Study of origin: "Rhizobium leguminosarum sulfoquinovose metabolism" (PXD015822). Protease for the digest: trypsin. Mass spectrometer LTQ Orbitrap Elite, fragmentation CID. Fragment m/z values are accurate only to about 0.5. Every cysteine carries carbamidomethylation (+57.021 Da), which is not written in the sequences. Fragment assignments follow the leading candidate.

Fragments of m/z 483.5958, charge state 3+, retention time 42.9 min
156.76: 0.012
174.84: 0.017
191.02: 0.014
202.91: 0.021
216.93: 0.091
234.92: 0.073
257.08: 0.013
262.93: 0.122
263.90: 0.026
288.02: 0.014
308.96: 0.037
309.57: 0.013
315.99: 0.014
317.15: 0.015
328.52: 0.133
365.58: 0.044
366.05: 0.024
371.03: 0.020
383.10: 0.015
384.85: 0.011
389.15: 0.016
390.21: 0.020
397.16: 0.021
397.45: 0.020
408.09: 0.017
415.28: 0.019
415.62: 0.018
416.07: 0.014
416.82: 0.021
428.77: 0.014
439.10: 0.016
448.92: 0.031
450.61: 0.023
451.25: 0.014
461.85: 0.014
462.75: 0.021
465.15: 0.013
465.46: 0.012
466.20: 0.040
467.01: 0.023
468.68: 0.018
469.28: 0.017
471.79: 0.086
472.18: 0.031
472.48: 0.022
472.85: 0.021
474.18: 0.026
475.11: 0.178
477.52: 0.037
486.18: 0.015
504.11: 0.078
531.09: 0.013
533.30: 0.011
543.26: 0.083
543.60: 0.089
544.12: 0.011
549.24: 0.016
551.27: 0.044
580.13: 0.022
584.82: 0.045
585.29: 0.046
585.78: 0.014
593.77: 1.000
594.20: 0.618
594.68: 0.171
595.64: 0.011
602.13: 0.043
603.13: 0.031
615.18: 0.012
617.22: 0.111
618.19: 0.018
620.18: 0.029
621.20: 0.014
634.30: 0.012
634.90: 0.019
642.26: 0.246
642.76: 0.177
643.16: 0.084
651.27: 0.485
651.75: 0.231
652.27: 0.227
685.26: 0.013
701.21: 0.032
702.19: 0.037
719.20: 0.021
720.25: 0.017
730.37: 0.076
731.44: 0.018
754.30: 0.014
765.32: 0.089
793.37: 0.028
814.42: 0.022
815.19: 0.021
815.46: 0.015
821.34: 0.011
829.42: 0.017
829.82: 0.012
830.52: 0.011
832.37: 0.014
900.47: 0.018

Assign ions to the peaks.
{"593.77": "y11++", "651.27": "y12++", "642.26": "y12-H2O++", "262.93": "b2", "617.22": "y5", "543.60": "y10++", "504.11": "y4", "730.37": "y6", "234.92": "a2", "365.58": "y6++", "602.13": "b6-H2O", "701.21": "b7-H2O", "620.18": "b6", "450.61": "y8++", "416.82": "b8++", "719.20": "b7", "618.19": "y5 iso1", "731.44": "y6 iso1", "621.20": "b6 iso1"}

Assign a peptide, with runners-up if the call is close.
FDTNAAVLIDNKK
ID confidence: 99%